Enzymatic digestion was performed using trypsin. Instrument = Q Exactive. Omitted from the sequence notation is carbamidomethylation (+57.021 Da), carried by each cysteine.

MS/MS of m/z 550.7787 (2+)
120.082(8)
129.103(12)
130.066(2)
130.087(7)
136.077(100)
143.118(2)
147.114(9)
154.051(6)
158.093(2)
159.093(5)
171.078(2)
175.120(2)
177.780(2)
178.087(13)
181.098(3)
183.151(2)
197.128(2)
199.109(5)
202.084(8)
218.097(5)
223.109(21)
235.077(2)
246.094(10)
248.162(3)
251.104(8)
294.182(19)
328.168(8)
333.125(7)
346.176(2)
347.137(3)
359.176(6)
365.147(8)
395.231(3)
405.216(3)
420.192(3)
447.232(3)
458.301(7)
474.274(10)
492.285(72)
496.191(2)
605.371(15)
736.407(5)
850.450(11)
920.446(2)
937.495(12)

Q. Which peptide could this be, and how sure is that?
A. YSNMIPTFK, 0.99

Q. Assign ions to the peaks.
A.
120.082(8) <imm. F>
129.103(12) <y1-H2O>
130.066(2) <n/a>
130.087(7) <y1-NH3>
136.077(100) <imm. Y>
143.118(2) <n/a>
147.114(9) <y1>
154.051(6) <n/a>
158.093(2) <n/a>
159.093(5) <n/a>
171.078(2) <n/a>
175.120(2) <n/a>
177.780(2) <n/a>
178.087(13) <n/a>
181.098(3) <PT-H2O internal>
183.151(2) <n/a>
197.128(2) <n/a>
199.109(5) <PT internal>
202.084(8) <SN internal>
218.097(5) <NM-CO internal>
223.109(21) <a2>
235.077(2) <n/a>
246.094(10) <NM internal>
248.162(3) <n/a>
251.104(8) <b2>
294.182(19) <y2>
328.168(8) <PTF-H2O internal>
333.125(7) <SNM internal>
346.176(2) <PTF internal>
347.137(3) <b3-H2O>
359.176(6) <NMI internal>
365.147(8) <b3>
395.231(3) <y3>
405.216(3) <n/a>
420.192(3) <n/a>
447.232(3) <n/a>
458.301(7) <n/a>
474.274(10) <y4-H2O>
492.285(72) <y4>
496.191(2) <b4>
605.371(15) <y5>
736.407(5) <y6>
850.450(11) <y7>
920.446(2) <y8-NH3>
937.495(12) <y8>

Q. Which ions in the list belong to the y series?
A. y1, y2, y3, y4, y5, y6, y7 and y8.